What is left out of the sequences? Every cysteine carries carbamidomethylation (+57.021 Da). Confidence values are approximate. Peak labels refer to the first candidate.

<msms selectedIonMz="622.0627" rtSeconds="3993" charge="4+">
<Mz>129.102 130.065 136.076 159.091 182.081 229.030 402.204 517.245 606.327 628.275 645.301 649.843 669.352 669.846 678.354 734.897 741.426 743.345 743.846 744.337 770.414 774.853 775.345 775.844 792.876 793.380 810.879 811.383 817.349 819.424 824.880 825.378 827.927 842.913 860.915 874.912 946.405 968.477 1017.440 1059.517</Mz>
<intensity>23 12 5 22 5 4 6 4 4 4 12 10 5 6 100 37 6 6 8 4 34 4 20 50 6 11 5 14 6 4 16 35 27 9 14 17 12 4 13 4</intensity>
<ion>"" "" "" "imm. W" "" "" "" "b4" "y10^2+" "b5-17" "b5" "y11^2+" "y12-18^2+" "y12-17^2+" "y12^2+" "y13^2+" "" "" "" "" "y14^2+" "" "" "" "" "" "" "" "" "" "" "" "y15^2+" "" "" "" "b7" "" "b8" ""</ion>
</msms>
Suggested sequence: KICDQWDALGSLTHSRREALE
Chance of being right: 0.90
Modifications: only the fixed ones
Mass error: +1.5 ppm
Matched intensity: 49%
Cleavages seen: 8 of 20
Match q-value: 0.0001
Species: Homo sapiens

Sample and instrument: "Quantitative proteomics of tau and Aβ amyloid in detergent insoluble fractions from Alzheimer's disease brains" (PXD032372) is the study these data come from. The sample was prepared from Homo sapiens. Proteolytic enzyme: Lys-N. How were the spectra acquired? On Orbitrap Eclipse, using HCD.